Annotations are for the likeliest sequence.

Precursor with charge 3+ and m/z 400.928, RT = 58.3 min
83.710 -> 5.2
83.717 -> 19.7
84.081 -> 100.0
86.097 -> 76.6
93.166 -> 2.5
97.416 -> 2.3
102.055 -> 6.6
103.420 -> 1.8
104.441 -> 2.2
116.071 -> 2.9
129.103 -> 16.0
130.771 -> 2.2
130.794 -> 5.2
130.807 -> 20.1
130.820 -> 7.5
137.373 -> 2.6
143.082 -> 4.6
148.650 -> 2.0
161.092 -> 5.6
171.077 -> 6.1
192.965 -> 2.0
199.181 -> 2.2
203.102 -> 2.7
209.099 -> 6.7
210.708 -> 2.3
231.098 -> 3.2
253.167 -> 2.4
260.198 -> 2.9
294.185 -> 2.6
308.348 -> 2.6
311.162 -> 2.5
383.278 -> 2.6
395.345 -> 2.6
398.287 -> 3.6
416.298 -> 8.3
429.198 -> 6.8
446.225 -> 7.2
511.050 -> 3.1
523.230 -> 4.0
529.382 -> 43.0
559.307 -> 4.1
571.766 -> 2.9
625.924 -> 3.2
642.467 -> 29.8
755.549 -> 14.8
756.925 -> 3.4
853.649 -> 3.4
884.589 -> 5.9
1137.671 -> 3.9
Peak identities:
m/z 84.081: imm. K-NH3
m/z 86.097: imm. L/I
m/z 529.382: y4
m/z 642.467: y5
m/z 755.549: y6
m/z 416.298: y3
m/z 446.225: b4
m/z 429.198: b4-NH3
m/z 102.055: imm. E
m/z 884.589: y7
m/z 559.307: b5
m/z 398.287: y3-H2O
m/z 231.098: TE internal
m/z 260.198: y2
m/z 203.102: TE-CO internal
m/z 383.278: LIR internal
Top candidate: KSTELLIRKL - almost certain
Elemental formula: C54H101N15O15
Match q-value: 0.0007
Neutral mass: 1199.762 Da

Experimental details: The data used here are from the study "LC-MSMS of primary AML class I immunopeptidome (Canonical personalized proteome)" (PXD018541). Biological source: Homo sapiens. Sample conditions: material: leukemic blasts; clinical group: acute myeloid leukemia; extract: MHC class I peptides. Keep in mind that nobody digested this sample with a protease before measuring it. The experiment used Q Exactive HF as its mass spectrometer.